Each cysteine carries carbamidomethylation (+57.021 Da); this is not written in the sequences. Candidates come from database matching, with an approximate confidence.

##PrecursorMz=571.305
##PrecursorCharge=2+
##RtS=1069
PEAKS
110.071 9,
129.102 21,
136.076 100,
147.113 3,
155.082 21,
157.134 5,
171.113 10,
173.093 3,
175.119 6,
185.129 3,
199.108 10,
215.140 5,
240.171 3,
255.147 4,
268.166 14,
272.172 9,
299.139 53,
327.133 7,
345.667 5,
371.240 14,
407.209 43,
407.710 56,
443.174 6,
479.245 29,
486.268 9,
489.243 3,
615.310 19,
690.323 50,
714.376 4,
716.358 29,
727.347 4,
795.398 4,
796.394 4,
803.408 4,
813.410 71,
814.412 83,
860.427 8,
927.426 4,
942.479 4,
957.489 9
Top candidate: IAPGLPGCQTK (99%)
Modifications: only the fixed ones; Formula: C49H84N14O15S; Calculated mass: 1140.5961 Da; Bond coverage: 5 of 10; Observed mass: 1140.595 Da; Order taken from the database: I1-A2, P6-T10
Labelled peaks: 129.102 [y1-H2O] | 147.113 [y1] | 157.134 [a2] | 185.129 [b2] | 345.667 [y6 2+] | 479.245 [y9 2+] | 690.323 [y6] | 803.408 [y7] | 860.427 [y8] | 957.489 [y9]

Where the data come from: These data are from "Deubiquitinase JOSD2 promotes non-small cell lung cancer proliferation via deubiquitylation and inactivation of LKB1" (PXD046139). The sample was taken from Homo sapiens. Sample details: material: cell lysate affinity pull-down. Cleaved with trypsin. MS instrument: Q Exactive Plus | fragmentation: HCD.